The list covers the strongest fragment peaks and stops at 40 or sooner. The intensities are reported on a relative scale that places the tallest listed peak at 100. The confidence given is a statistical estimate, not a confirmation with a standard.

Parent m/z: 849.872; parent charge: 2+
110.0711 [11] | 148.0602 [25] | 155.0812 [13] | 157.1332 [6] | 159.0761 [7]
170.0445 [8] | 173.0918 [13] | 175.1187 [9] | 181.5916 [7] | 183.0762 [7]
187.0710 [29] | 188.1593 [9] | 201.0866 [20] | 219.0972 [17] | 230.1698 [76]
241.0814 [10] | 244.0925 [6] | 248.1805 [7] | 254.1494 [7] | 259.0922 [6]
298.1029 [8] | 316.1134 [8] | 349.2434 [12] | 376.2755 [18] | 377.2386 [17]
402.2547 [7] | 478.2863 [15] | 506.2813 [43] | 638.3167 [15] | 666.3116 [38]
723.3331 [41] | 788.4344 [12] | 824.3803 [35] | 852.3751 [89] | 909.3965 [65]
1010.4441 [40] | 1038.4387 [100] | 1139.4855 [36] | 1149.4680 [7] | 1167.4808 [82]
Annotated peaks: {"y(1)+": 148.0602, "y(2)+": 219.0972, "b(1)+": 377.2386, "b(2)+": 506.2813, "b(3)+": 666.3116, "b(4)+": 723.3331, "b(5)+": 852.3751, "b(6)+": 909.3965, "b(7)+": 1038.4387, "b(8)+": 1167.4808, "y(2)-H2O+": 201.0866, "b(8)-H2O+": 1149.4680, "a(1)+": 349.2434, "a(2)+": 478.2863, "a(3)+": 638.3167, "a(5)+": 824.3803, "a(7)+": 1010.4441, "a(8)+": 1139.4855, "int(GE-CO)": 159.0761, "int(GE)": 187.0710, "int(EE-H2O)": 241.0814, "int(GEG)": 244.0925, "int(EE)": 259.0922, "int(EGE-H2O)": 298.1029, "int(EGE)": 316.1134, "whole tag": 230.1698}
Assignment: (tmt)-FEC(cam)GEGEELAEAE [confident]
Formula: C68[13C]4H108N15[15N]O29S | Calculated mass: 1697.7293 Da | Source protein: Elongation factor Ts, mitochondrial (TSFM, A0A8D1KUS8) | Residues: 371-383 | Precursor neutral mass: 1697.729 Da

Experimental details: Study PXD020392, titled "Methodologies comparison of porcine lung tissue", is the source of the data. The sample comes from Sus scrofa domesticus. Sample details: material: lung tissue; tmt mix: control and hydrogen sulfide inhalation lung samples; fraction: fraction 4. Proteolytic enzyme: trypsin. Measured on Orbitrap Fusion Lumos (HCD).